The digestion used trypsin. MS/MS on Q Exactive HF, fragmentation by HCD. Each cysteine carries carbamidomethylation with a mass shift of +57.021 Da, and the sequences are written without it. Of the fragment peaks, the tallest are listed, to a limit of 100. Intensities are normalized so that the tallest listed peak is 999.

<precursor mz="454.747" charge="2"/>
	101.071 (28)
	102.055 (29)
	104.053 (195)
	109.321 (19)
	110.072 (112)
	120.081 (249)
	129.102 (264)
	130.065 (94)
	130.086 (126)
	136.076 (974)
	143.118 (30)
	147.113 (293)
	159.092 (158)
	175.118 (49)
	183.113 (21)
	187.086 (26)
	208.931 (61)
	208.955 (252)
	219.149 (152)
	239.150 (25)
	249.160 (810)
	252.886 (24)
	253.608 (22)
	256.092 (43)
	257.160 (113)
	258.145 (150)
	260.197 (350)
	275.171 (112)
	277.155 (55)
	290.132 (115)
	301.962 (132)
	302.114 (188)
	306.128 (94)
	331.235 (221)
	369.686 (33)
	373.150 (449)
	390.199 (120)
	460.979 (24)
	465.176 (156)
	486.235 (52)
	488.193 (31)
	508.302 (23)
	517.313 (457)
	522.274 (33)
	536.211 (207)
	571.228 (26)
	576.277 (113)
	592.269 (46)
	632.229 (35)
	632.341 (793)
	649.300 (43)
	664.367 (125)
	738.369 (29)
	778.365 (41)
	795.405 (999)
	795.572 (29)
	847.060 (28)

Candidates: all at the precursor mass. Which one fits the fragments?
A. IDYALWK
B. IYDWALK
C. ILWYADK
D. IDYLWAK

B
Compare the matched b and y ions: 3 for A, 8 for B, 2 for C and 3 for D.

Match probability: 99%
Labelled peaks: 129.10 = y(1)-18 | 130.09 = y(1)-17 | 136.08 = immonium Y | 147.11 = y(1) | 159.09 = immonium W | 249.16 = a(2) | 260.20 = y(2) | 277.16 = b(2) | 302.11 = DW internal | 331.24 = y(3) | 373.15 = DWA internal | 465.18 = YDW internal | 486.24 = DWAL internal | 517.31 = y(4) | 536.21 = YDWA internal | 632.34 = y(5) | 649.30 = b(5) | 795.41 = y(6)